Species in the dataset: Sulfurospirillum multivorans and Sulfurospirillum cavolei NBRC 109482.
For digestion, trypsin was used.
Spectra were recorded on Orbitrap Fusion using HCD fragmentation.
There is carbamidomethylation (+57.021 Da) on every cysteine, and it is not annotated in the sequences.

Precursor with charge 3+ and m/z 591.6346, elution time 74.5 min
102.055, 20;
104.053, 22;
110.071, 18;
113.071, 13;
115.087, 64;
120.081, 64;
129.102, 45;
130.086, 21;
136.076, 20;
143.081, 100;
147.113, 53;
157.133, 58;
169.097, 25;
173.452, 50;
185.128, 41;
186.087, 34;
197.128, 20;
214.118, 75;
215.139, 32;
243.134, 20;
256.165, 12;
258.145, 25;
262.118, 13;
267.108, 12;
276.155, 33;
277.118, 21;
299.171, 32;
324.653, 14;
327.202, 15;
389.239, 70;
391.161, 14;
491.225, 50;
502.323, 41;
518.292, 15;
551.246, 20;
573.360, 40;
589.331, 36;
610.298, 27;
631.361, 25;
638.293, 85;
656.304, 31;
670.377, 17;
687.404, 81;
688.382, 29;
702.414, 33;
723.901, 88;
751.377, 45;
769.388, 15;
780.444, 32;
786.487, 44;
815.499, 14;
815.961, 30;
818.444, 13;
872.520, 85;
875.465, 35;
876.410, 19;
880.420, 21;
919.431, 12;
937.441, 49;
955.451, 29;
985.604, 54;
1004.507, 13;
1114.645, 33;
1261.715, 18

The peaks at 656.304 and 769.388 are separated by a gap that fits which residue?
The observed gap, 113.084, agrees with the residue mass of leucine or isoleucine (L/I), 113.084.

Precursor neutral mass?
(m/z − 1.00728) × 3 = 1771.882 Da.

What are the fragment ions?
147.113 [y1 +K] | 276.155 [y2 +E] | 389.239 [y3 +L] | 502.323 [y4 +I] | 573.360 [y5 +A] | 687.404 [y6 +N] | 818.444 [y7 +M] | 875.465 [y8 +G] | 1004.507 [y9 +E] | 243.134 [b2 +EL] | 656.304 [b5 +EHF] | 769.388 [b6 +L] | 955.451 [b8 +EG] | 129.102 [y1-18] | 130.086 [y1-17] | 258.145 [y2-18] | 670.377 [y6-17] | 491.225 [b4-18] | 638.293 [b5-18] | 751.377 [b6-18] | 880.420 [b7-18] | 937.441 [b8-18] | 102.055 [a1] | 215.139 [a2] | 157.133 [int AI-28] | 185.128 [int AI] | 186.087 [int NA] | 267.108 [int EH] | 299.171 [int NAI] | 104.053 [imm. M] | 110.071 [imm. H] | 120.081 [imm. F]

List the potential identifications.
ELEHFLEGMNAILEK [99%]
Likely also present: AAALANFELGLLAENKK, charge 3, m/z 591.67; its peaks: 143.081 [b2] | 214.118 [b3] | 327.202 [b4] | 518.292 [y4] | 589.331 [y5] | 702.414 [y6] | 815.499 [y7] | 872.520 [y8] | 985.604 [y9] | 1114.645 [y10] | 1261.715 [y11]